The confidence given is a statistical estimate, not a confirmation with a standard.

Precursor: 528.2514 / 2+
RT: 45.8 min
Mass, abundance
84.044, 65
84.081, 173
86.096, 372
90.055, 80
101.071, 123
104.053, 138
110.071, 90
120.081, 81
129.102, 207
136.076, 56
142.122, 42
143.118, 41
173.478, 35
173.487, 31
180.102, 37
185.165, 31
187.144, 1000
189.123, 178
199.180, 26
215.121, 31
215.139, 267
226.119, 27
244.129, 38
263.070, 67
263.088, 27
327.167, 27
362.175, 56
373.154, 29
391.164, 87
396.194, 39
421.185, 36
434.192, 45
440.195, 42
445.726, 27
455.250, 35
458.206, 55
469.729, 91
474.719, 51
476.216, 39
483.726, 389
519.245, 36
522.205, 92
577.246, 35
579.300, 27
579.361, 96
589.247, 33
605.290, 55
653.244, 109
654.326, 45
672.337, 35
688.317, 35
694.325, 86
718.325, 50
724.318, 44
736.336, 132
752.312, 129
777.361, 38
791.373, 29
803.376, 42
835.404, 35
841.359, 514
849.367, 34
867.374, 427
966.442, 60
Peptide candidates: {"TIM(+15.99)DKMMVA": "secure"}
Modifications: oxidation on M3; Chemical formula: C43H78N10O14S3; Theoretical neutral mass: 1054.4861 Da; Share of listed intensity explained: 71%; Bond coverage: 7 of 8; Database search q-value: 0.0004; From protein: Heterogeneous nuclear ribonucleoprotein U (HNRNPU, Q00839); Taxon: Homo sapiens; Neutral mass: 1054.488 Da
Peak assignments: 84.081 -> imm K-17; 86.096 -> imm L/I; 90.055 -> y1; 104.053 -> imm M; 187.144 -> a2; 189.123 -> y2; 215.139 -> b2; 244.129 -> int. DK; 263.070 -> int. M(+15.99)D; 263.088 -> int. MM; 362.175 -> b3; 391.164 -> int. M(+15.99)DK; 421.185 -> y7^2; 434.192 -> b7^2; 474.719 -> b8-18^2; 483.726 -> b8^2; 519.245 -> precursor-18^2; 522.205 -> int. M(+15.99)DKM; 579.300 -> y5; 605.290 -> b5; 672.337 -> b6-64; 694.325 -> y6; 718.325 -> b6-18; 736.336 -> b6; 777.361 -> y7-64; 803.376 -> b7-64; 841.359 -> y7; 849.367 -> b7-18; 867.374 -> b7; 966.442 -> b8

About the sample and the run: The material is from Homo sapiens. Recorded for this sample: run type: fraction series; strain: SK-N-MC expressing HLA-A*02:01; material: cells; health: Ewing sarcoma; treatment: interferon gamma; dose: 100 IU/mL; time: 24 h; extract: HLA class I peptides (bb7.2 immunoprecipitation); fraction: 10. The peptides were analyzed without enzymatic digestion. For these measurements the instrument was Orbitrap Fusion and fragmentation was done by HCD.